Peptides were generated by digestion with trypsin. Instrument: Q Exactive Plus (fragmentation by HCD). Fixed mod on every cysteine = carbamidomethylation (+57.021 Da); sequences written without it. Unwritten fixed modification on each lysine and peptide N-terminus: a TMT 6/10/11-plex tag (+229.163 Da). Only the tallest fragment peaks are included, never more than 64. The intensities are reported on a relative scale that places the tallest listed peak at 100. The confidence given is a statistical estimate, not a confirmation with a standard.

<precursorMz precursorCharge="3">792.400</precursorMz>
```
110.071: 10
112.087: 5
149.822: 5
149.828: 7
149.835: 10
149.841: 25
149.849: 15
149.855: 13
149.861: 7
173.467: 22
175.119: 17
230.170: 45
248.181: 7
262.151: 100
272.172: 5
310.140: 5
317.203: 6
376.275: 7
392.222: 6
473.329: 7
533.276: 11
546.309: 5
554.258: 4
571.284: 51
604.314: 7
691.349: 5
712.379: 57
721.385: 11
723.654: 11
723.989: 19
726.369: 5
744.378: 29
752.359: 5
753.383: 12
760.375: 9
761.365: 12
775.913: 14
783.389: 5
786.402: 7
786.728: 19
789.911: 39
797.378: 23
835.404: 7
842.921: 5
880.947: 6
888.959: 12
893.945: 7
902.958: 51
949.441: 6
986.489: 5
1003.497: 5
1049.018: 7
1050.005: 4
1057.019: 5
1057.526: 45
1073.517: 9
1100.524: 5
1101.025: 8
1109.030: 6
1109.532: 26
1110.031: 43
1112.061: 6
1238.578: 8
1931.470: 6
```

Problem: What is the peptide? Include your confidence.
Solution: SSEASSGNSQGKPEPPDSR, near certain, 99%

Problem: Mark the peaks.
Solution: 112.09 imm R-NH3, 175.12 y1, 230.17 cleaved tag, 262.15 y2, 310.14 internal PPD, 317.20 b1, 533.28 b3, 554.26 y5-NH3, 571.28 y5, 604.31 b4, 691.35 b5, 760.38 b6-H2O, 786.40 p-H2O^3, 786.73 p-NH3^3, 789.91 b12^2, 797.38 y7, 835.40 b7, 842.92 y14^2, 893.95 b14-H2O^2, 902.96 b14^2, 949.44 b8, 986.49 y17^2, 1049.02 b17-NH3^2, 1057.53 b17^2

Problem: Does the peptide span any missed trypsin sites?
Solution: Missed sites: 0.

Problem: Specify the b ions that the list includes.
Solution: b1, b3, b4, b5, b7, b8, b12, b14 and b17.

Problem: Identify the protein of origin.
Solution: Lon protease homolog, mitochondrial (PIM1, G0S8D7, Chaetomium thermophilum), residues 117 to 135.

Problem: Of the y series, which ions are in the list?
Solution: y1, y2, y5, y7, y14 and y17.